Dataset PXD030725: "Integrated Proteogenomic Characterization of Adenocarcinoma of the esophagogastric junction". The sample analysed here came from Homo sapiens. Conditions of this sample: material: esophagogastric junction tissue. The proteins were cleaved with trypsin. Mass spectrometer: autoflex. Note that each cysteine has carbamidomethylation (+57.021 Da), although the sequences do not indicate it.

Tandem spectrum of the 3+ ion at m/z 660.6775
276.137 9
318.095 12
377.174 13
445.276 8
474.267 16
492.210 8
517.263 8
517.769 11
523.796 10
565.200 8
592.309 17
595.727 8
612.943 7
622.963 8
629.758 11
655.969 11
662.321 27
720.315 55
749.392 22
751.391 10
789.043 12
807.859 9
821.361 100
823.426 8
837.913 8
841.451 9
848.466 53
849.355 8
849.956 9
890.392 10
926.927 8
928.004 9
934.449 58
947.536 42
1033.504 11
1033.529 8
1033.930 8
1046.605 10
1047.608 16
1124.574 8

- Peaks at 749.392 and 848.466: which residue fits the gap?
  The match is valine (V): gap 99.074, residue mass 99.068.

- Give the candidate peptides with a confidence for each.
  KQPTFFVVVLTDIDSDR - 0.99

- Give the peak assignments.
  318.095 = internal DSD, 377.174 = y3, 474.267 = b8^2+, 492.210 = y4, 517.263 = y9^2+, 523.796 = b9^2+, 592.309 = internal PTFFV, 720.315 = y6, 749.392 = b6, 821.361 = y7, 848.466 = b7, 934.449 = y8, 947.536 = b8, 1033.504 = y9, 1046.605 = b9

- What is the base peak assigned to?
  Peak m/z 821.361 -> y7: the last 7 residues (TDIDSDR), charge 1+.

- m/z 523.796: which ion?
  The peak at m/z 523.796 belongs to b9^2+, i.e. the first 9 residues (KQPTFFVVV), charge 2+.

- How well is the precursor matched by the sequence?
  The calculated m/z comes out at 660.6861, for an error of -13.0 ppm.

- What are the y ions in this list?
  y3, y4, y6, y7, y8 and y9.